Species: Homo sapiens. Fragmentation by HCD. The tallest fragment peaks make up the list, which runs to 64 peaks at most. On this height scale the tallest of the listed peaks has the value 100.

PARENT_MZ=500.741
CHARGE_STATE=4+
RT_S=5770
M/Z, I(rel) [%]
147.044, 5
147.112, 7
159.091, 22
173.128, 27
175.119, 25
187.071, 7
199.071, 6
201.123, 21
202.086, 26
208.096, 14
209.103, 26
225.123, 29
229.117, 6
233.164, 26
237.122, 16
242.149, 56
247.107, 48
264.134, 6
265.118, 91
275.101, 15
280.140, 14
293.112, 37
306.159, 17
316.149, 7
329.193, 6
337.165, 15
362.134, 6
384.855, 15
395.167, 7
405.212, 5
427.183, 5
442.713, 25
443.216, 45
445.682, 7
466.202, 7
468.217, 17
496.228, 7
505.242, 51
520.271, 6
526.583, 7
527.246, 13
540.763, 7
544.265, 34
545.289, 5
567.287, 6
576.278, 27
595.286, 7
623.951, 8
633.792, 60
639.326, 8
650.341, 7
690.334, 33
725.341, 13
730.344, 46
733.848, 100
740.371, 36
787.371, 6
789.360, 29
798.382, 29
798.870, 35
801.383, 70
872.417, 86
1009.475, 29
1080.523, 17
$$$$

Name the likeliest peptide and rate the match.
  IQYESLDAAHAAWTHMR: secure

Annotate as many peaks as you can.
175.119 [y1 +R] | 306.159 [y2 +M] | 443.216 [y3 +H] | 544.265 [y4 +T] | 730.344 [y5 +W] | 801.383 [y6 +A] | 872.417 [y7 +A] | 1009.475 [y8 +H] | 505.242 [y8²⁺] | 337.165 [y8³⁺] | 1080.523 [y9 +A] | 540.763 [y9²⁺] | 576.278 [y10²⁺ +A] | 633.792 [y11²⁺ +D] | 690.334 [y12²⁺ +L] | 733.848 [y13²⁺ +S] | 242.149 [b2 +IQ] | 405.212 [b3 +Y] | 725.341 [y13-NH3²⁺] | 789.360 [y14-H2O²⁺] | 225.123 [b2-NH3] | 173.128 [internal SL-CO] | 187.071 [internal DA] | 201.123 [internal SL] | 209.103 [internal AH] | 229.117 [internal LD] | 265.118 [internal YE-CO] | 275.101 [internal YE-H2O] | 280.140 [internal AAH] | 293.112 [internal YE] | 316.149 [internal SLD] | 395.167 [internal DAAH] | 496.228 [internal AWTH] | 159.091 [imm. W]

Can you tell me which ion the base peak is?
m/z 733.848 is assigned as y13²⁺, that is, the last 13 residues (SLDAAHAAWTHMR), charge 2+.

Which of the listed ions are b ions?
b2 and b3.

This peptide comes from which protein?
RNA-binding protein 15 (RBM15, Q96T37), residues 495 to 511.

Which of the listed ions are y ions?
y1, y2, y3, y4, y5, y6, y7, y8, y9, y10, y11, y12 and y13.